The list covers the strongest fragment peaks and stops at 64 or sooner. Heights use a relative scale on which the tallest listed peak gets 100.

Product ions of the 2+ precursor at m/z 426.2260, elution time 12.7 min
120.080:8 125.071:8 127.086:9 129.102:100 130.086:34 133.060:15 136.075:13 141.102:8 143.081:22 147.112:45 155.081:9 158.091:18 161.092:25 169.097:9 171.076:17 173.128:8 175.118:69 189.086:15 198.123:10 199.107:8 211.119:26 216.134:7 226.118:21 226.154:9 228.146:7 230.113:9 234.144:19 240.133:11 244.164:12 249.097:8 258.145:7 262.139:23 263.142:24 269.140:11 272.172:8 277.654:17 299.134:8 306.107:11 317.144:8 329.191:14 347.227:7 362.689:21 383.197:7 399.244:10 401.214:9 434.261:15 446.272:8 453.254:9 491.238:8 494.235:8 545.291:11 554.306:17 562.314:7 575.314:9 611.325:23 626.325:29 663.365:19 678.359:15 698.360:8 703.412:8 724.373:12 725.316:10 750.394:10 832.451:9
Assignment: TSTQSLSK
Reliability: firm, 99%
Could also be: none
Formula: C34H62N10O15
Theoretical neutral mass: 850.4396 Da
Precursor error: -2.5 ppm
Matched intensity: 37%
Bonds covered: 7 of 7
Species: Mus musculus
Precursor neutral mass: 850.437 Da
Residues the ladder does not order: none
Assignments: y1 at 147.112, y2 at 234.144, y3 at 347.227, y4 at 434.261, y5 at 562.314, y6 at 663.365, y7 at 750.394, b2 at 189.086, y1-18 at 129.102, y1-17 at 130.086, y2-18 at 216.134, y5-17 at 545.291, b2-18 at 171.076, a2 at 161.092, a3 at 262.139, int STQ-18 at 299.134, int STQ at 317.144

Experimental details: Species of origin: Mus musculus. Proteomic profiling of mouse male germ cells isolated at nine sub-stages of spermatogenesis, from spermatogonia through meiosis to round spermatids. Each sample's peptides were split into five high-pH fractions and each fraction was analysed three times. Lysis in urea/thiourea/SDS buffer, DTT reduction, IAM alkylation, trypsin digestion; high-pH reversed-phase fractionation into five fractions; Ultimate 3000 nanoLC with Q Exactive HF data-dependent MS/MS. Sample details: material: male germ cells; fraction: fraction 1. Proteins were digested with trypsin. Measured on Q Exactive HF (HCD).